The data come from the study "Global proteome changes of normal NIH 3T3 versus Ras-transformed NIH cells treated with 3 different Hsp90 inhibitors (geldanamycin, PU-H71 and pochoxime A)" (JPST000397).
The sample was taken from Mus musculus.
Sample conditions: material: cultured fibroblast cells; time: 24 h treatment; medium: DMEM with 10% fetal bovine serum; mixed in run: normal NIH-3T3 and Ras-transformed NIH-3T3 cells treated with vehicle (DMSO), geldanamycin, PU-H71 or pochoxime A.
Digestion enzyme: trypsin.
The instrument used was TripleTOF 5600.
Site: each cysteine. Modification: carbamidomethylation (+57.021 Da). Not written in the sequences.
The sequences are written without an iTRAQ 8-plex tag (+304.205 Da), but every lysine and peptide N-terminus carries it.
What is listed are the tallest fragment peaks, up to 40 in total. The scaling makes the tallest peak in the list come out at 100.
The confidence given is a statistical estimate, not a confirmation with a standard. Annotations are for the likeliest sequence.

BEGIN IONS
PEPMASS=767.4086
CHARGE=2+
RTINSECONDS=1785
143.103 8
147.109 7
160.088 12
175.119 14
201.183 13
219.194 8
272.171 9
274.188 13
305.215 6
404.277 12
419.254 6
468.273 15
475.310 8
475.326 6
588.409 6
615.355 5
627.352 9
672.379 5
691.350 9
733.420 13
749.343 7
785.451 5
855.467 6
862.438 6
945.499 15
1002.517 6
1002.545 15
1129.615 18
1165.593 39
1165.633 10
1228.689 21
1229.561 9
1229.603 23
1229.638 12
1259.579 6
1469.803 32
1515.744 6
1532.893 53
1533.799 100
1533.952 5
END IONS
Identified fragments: 175.119 y1, 274.188 y2, 305.215 whole tag, 468.273 b1, 615.355 b2, 691.350 y7, 855.467 y9-CH4SO, 1002.545 y10-CH4SO, 1533.799 precursor
Peptide matches:
1. YFVEAGAM[+15.9949]AVR, good
Molecular formula: C62[13C]7H108N17[15N]O19S; Calculated mass: 1532.7964 Da; Explained intensity: 32%; Backbone bonds with an ion: 5 of 10; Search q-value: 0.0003; Precursor neutral mass: 1532.803 Da